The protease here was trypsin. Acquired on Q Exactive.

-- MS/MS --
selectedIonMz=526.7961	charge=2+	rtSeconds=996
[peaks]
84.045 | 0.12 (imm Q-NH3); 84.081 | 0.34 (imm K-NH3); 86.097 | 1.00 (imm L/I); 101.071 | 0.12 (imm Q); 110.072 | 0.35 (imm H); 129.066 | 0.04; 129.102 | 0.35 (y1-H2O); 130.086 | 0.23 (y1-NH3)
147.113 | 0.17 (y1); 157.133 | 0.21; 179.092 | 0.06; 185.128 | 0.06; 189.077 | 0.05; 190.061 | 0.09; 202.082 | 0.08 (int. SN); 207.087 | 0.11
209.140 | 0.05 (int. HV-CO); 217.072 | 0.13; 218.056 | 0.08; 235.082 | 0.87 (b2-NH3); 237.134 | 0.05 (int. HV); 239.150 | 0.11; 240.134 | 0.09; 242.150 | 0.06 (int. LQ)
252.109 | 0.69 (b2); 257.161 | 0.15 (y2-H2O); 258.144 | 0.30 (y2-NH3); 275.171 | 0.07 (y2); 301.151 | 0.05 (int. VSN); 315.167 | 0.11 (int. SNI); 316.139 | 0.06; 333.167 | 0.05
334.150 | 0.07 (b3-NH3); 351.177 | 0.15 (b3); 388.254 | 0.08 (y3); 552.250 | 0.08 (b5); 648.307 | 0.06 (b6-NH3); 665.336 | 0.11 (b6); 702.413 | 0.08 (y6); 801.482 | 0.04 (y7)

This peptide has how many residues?
Peptide length = 9 residues.

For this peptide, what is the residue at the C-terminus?
K = lysine.

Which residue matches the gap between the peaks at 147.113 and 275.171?
The gap amounts to 128.058; the matching residue is glutamine (Q) at residue mass 128.059.

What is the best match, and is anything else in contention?
NHVSNILQK
Probability: 99%

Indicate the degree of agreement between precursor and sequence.
The theoretical value, m/z 526.7960, yields a relative error of +0.2 ppm.

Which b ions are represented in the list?
b2, b3, b5 and b6.

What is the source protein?
Bacterial regulatory s, luxR family protein (BG04_2114, A0A0B6ANT5), residues 197 to 205.

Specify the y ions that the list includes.
y1, y2, y3, y6 and y7.